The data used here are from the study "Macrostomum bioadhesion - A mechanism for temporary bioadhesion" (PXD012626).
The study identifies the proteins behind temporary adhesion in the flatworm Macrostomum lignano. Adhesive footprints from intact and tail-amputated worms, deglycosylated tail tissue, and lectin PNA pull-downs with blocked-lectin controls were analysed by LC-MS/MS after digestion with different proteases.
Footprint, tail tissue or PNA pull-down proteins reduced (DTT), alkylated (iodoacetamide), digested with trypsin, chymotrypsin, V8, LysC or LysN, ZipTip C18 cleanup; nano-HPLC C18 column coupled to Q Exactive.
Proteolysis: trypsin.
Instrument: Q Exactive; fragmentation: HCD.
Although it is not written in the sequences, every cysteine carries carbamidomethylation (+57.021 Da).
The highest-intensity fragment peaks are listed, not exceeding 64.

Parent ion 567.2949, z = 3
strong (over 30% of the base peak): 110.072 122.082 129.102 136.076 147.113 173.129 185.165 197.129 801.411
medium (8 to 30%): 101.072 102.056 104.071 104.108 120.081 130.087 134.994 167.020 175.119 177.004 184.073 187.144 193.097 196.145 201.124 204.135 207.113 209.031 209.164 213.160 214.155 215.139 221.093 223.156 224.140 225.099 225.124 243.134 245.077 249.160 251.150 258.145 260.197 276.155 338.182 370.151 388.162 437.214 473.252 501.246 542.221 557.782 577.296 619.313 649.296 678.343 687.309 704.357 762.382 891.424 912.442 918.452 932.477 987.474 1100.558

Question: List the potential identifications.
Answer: VLYSHLADPSNQDIK
Confidence in the match: near certain
Also possible: none

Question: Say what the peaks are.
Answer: 185.165 -> a2, 136.076 -> Imm-Y, 129.102 -> y1-H2O, 801.411 -> y7, 110.072 -> Imm-H, 147.113 -> y1, 388.162 -> internal YSH, 130.087 -> y1-NH3, 260.197 -> y2, 213.160 -> b2, 542.221 -> internal PSNQD, 987.474 -> y9, 101.072 -> Imm-Q, 501.246 -> internal LYSH, 370.151 -> internal YSH-H2O, 437.214 -> internal HLAD, 704.357 -> y6, 619.313 -> y11++, 1100.558 -> y10, 338.182 -> internal SHL